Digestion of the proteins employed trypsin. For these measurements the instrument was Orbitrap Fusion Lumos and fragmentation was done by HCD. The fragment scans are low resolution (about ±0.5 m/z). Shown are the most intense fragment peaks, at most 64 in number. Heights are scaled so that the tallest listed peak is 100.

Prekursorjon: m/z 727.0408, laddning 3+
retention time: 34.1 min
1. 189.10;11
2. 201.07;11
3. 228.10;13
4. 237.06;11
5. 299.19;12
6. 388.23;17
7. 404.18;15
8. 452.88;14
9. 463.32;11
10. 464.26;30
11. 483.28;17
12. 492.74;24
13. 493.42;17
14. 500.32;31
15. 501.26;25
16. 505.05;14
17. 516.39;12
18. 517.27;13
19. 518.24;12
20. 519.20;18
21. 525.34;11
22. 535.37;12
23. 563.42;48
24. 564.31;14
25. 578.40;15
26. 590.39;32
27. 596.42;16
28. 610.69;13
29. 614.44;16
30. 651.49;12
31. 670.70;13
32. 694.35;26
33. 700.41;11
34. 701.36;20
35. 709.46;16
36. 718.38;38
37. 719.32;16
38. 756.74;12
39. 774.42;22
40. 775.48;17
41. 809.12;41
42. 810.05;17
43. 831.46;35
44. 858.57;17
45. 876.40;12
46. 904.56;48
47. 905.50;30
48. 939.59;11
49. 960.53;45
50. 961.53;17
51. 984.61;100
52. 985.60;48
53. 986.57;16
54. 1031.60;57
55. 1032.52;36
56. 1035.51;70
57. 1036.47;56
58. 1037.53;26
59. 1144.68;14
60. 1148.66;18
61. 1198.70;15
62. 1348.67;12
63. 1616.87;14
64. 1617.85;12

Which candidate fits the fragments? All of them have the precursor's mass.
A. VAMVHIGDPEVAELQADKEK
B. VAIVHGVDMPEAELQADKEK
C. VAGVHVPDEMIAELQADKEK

Which one? C, VAGVHVPDEMIAELQADKEK.

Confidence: 99%
Identified fragments: b3 = 228.10, a4 = 299.19, b8^2 = 388.23, y3 = 404.18, b9^2 = 452.88, b5 = 464.26, y9^2 = 516.39, y4 = 519.20, a6 = 535.37, b6 = 563.42, b6 iso1 = 564.31, y5 = 590.39, b12^2 = 610.69, y17^3 = 651.49, y18^3 = 670.70, y6-H2O = 700.41, y6-NH3 = 701.36, y6 = 718.38, y6 iso1 = 719.32, y14^2 = 809.12, y7 = 831.46, y15^2 = 858.57, b9 = 904.56, b9 iso1 = 905.50, y8 = 960.53, y8 iso1 = 961.53, y9 = 1031.60, y9 iso1 = 1032.52, b10 = 1035.51, b10 iso1 = 1036.47, y10 = 1144.68, b11 = 1148.66, b13 = 1348.67, y14 = 1616.87, y14 iso1 = 1617.85